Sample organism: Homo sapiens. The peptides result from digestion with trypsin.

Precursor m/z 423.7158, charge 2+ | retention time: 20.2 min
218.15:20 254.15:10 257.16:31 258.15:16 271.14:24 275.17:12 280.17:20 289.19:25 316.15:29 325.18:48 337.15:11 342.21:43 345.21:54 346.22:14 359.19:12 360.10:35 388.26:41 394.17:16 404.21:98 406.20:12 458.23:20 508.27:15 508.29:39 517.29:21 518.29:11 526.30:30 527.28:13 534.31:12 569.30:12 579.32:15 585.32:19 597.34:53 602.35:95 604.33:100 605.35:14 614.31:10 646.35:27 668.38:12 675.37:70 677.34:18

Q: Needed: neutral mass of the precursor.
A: The calculation (m/z − 1.00728) × 2 returns 845.417 Da.

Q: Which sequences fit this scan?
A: DEDVLQK (0.95)

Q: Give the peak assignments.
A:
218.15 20 ?
254.15 10 ?
257.16 31 y2-H2O
258.15 16 y2-NH3
271.14 24 ?
275.17 12 y2
280.17 20 ?
289.19 25 ?
316.15 29 ?
325.18 48 ?
337.15 11 ?
342.21 43 ?
345.21 54 ?
346.22 14 ?
359.19 12 ?
360.10 35 b3
388.26 41 y3
394.17 16 ?
404.21 98 ?
406.20 12 ?
458.23 20 ?
508.27 15 ?
508.29 39 ?
517.29 21 ?
518.29 11 ?
526.30 30 ?
527.28 13 ?
534.31 12 ?
569.30 12 ?
579.32 15 ?
585.32 19 y5-NH3
597.34 53 ?
602.35 95 y5
604.33 100 ?
605.35 14 ?
614.31 10 ?
646.35 27 ?
668.38 12 ?
675.37 70 ?
677.34 18 ?

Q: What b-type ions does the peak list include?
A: b3.

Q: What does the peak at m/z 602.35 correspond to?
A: m/z 602.35 is due to y5, that is, the last 5 residues (DVLQK), charge 1+.

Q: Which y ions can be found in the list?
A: y2, y3 and y5.